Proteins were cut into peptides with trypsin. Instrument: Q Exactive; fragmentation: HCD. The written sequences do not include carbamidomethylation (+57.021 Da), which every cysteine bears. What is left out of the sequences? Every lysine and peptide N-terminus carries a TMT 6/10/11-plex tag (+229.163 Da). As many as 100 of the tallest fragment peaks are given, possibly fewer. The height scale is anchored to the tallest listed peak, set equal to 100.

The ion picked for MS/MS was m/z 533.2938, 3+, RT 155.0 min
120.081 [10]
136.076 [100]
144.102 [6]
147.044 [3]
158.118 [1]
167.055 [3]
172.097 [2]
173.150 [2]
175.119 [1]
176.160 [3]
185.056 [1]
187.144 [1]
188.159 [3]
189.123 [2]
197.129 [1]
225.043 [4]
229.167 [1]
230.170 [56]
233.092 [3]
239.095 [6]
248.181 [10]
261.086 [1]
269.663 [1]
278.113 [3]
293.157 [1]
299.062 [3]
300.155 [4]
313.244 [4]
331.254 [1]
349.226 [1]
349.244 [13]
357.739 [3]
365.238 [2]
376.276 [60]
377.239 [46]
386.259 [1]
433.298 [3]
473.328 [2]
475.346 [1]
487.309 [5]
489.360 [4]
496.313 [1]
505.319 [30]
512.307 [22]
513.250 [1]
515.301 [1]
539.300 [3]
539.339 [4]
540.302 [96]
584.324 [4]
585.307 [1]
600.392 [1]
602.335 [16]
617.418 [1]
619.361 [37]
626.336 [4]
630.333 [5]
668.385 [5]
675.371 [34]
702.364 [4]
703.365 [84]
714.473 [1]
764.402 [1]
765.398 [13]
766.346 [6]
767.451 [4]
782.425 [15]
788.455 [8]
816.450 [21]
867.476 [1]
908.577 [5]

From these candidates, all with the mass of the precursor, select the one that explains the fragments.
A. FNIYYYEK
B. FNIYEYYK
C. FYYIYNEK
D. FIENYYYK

C, i.e. FYYIYNEK.

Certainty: 0.99
Fragment annotation: imm. F = 120.081, imm. Y = 136.076, whole tag = 230.170, YN internal = 278.113, a1 = 349.244, y1 = 376.276, b1 = 377.239, y2-H2O = 487.309, y2 = 505.319, a2 = 512.307, b2 = 540.302, y3-NH3 = 602.335, y3 = 619.361, a3 = 675.371, b3 = 703.365, y4-NH3 = 765.398, y4 = 782.425, a4 = 788.455, b4 = 816.450